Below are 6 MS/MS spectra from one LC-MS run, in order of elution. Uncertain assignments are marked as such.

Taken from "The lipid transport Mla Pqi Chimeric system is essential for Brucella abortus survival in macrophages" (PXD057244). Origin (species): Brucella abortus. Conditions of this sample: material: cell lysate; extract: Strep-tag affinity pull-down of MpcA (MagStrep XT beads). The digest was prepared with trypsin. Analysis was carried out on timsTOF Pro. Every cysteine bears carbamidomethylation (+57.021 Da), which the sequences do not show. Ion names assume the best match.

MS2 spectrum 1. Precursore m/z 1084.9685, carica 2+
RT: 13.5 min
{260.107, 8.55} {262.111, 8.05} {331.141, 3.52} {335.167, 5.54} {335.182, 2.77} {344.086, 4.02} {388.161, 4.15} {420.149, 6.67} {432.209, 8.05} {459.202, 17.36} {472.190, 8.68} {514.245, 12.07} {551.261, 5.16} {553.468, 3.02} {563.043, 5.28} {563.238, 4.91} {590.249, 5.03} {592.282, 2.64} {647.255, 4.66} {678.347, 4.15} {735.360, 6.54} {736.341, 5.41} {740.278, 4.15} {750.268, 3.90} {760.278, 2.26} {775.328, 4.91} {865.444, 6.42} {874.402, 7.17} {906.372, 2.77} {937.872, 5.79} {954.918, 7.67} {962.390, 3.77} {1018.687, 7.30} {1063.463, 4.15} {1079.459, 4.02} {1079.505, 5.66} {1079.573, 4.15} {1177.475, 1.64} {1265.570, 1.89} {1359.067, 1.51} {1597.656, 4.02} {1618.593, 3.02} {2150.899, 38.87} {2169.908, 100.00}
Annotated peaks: 260.107 = b_2 | 388.161 = b_3 | 459.202 = b_4 | 590.249 = b_5 | 647.255 = b_6 | 735.360 = y_7 | 775.328 = b_7 | 954.918 = y_18++ | 1079.459 = y_10
Candidates:
1) MQQAMGQEGQSQEGQSQGMK with an M+1 precursor, fairly confident

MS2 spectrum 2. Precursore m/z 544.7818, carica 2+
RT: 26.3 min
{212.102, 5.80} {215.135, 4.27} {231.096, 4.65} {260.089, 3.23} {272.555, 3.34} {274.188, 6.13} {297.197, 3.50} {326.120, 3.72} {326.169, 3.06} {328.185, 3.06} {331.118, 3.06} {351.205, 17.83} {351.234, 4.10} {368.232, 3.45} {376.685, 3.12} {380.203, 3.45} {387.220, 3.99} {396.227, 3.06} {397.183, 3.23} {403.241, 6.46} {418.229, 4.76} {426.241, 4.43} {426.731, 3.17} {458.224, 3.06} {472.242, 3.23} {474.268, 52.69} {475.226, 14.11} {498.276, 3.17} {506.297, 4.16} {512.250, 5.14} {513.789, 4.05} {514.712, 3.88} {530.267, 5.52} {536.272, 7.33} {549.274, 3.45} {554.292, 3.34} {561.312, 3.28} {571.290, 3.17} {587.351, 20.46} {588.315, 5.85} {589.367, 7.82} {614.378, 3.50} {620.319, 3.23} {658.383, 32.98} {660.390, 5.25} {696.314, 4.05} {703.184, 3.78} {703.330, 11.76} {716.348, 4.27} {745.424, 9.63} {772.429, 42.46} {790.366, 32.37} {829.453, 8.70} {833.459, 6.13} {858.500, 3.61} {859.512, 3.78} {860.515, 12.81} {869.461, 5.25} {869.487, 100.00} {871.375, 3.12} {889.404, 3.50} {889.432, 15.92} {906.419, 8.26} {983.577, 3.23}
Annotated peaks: 212.102 = int PN | 274.188 = y_2 | 396.227 = int PNAI | 426.241 = y_8-H2O++ | 426.731 = y_8-NH3++ | 474.268 = y_4 | 587.351 = y_5 | 658.383 = y_6 | 772.429 = y_7 | 869.487 = y_8
Candidates:
1) SMPNAIAEVR with an M+1 precursor, confident

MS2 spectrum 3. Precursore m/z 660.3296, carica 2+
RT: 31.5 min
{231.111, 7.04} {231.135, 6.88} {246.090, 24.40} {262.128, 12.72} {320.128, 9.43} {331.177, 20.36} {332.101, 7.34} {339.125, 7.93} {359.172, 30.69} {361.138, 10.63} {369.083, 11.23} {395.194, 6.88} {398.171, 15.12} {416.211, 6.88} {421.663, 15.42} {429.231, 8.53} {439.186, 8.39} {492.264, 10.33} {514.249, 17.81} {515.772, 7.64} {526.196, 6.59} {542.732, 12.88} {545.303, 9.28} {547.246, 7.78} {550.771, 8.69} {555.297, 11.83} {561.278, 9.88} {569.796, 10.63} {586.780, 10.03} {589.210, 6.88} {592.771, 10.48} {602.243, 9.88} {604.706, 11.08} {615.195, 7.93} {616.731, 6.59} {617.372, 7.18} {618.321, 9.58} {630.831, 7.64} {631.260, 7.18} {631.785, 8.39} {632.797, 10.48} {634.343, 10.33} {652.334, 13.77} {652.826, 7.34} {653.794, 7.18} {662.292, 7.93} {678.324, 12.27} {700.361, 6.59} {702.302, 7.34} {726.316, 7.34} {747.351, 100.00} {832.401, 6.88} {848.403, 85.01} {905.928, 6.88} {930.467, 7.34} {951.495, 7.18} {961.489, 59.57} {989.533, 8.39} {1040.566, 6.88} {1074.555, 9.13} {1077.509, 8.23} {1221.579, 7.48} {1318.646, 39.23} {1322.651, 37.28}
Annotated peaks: 246.090 = b_3 | 331.177 = a_4 | 359.172 = b_4 | 429.231 = y_4-NH3 | 555.297 = b_6-H2O | 747.351 = y_7 | 848.403 = y_8 | 961.489 = y_9 | 1074.555 = y_10
Candidates:
1) GGMILTN[+0.9840]DADIAK, leaning

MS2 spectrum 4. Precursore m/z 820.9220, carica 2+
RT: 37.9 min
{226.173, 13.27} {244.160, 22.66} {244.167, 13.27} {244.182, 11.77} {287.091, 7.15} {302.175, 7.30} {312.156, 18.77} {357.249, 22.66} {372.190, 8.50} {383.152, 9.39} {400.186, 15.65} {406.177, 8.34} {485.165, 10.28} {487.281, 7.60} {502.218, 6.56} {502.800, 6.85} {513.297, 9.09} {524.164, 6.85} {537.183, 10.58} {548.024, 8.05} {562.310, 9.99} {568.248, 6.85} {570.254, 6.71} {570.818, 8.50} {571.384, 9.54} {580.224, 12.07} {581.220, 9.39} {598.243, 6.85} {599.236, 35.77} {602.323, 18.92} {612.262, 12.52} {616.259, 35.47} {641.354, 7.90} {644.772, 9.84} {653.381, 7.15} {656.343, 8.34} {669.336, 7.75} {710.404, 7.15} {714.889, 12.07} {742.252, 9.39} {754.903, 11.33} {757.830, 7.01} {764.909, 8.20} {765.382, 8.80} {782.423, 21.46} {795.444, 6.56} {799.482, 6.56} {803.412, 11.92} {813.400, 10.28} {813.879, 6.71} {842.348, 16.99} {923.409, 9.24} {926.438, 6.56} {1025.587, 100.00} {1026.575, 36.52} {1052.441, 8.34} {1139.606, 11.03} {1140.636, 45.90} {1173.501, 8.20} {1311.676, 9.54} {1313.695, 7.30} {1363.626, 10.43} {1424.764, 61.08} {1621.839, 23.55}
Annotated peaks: 244.167 = y_2 | 302.175 = a_3 | 312.156 = b_3-H2O | 357.249 = y_3 | 400.186 = int LN[+0.9840]GN | 502.218 = b_5 | 513.297 = y_9++ | 571.384 = y_5 | 598.243 = b_6-H2O | 599.236 = b_6-NH3 | 616.259 = b_6 | 656.343 = y_12++ | 754.903 = y_14-NH3++ | 799.482 = y_7 | 842.348 = b_8 | 923.409 = b_9-H2O | 1025.587 = y_9 | 1052.441 = b_10-H2O | 1311.676 = y_12 | 1424.764 = y_13
Candidates:
1) DTLN[+0.9840]GNPEVETIIPK, fairly confident
Error: -0.6 ppm

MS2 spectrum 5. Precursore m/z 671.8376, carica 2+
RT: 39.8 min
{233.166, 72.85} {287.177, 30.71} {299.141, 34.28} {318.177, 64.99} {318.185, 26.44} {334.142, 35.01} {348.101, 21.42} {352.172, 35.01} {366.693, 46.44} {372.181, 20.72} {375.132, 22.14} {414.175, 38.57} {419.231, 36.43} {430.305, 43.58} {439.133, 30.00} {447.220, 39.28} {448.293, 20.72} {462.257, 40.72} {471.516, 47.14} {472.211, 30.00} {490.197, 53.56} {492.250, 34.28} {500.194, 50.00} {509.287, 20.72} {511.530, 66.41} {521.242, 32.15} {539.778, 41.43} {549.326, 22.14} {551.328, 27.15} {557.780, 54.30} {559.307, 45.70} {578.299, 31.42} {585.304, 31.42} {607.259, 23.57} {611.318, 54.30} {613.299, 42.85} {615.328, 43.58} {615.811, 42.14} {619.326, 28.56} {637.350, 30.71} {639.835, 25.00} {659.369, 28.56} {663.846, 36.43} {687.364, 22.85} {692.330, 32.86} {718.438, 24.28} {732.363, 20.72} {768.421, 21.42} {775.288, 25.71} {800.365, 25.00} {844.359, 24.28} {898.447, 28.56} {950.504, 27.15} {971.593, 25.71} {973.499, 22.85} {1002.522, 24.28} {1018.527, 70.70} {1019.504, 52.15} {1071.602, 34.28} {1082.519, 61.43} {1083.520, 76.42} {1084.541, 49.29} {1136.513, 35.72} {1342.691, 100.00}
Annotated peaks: no ion series assigned
Candidates: no confident match

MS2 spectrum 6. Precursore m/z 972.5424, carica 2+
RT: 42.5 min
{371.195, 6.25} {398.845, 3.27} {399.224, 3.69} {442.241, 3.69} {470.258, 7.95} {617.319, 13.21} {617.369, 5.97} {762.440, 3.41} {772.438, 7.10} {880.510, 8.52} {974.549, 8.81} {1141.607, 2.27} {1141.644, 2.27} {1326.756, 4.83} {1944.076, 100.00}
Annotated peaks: 399.224 = b_4 | 470.258 = b_5 | 617.319 = b_6 | 1141.644 = y_10 | 1326.756 = y_12
Candidates:
1) ADLVAFGKPFIANPDLVR with an M+1 precursor, tentative